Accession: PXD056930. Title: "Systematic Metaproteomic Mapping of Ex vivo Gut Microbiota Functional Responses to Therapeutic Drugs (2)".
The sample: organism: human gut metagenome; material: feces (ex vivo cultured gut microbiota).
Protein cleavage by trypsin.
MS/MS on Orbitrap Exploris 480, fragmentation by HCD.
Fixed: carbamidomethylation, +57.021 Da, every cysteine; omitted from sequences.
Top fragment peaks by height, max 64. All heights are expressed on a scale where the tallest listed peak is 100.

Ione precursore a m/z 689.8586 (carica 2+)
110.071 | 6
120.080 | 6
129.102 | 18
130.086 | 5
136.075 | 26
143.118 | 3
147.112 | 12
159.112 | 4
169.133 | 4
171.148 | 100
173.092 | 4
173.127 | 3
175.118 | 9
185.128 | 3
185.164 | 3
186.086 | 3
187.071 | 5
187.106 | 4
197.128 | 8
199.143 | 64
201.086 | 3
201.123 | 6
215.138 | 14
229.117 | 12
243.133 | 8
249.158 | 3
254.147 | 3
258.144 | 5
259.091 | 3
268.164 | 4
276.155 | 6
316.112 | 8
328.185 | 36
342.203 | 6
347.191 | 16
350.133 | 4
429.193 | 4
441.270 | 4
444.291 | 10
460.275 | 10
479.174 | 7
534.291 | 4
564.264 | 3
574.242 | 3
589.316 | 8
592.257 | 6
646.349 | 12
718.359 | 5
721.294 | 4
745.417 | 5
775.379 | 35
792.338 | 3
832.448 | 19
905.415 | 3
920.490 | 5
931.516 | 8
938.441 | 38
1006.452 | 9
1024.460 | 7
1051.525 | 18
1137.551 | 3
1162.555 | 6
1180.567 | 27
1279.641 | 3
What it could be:
- VVELYGEEIAEK, probability 99%
PTMs: none
Theoretical neutral mass: 1377.7028 Da
Precursor mass error: -0.1 ppm
Share of listed intensity explained: 76%
Observed mass: 1377.703 Da
Stretches of unproven order: none
Identified fragments: 171.148 -> a2; 199.143 -> b2; 938.441 -> y8; 328.185 -> b3; 775.379 -> y7; 1180.567 -> y10; 136.075 -> immonium Y; 129.102 -> y1-H2O; 1051.525 -> y9; 347.191 -> y3; 215.138 -> internal-EL-CO; 147.112 -> y1; 229.117 -> internal-VE; 460.275 -> y4; 316.112 -> internal-GEE; 589.316 -> y5; 243.133 -> internal-EL; 479.174 -> internal-YGEE; 276.155 -> y2; 201.123 -> internal-VE-CO; 1162.555 -> y10-H2O; 342.203 -> internal-VEL; 187.071 -> internal-GE; 718.359 -> y6; 258.144 -> y2-H2O; 130.086 -> y1-NH3; 350.133 -> internal-YGE; 173.092 -> internal-AE-CO; 441.270 -> b4; 429.193 -> internal-GEEI; 201.086 -> internal-AE; 259.091 -> internal-EE; 185.128 -> internal-IA; 1279.641 -> y11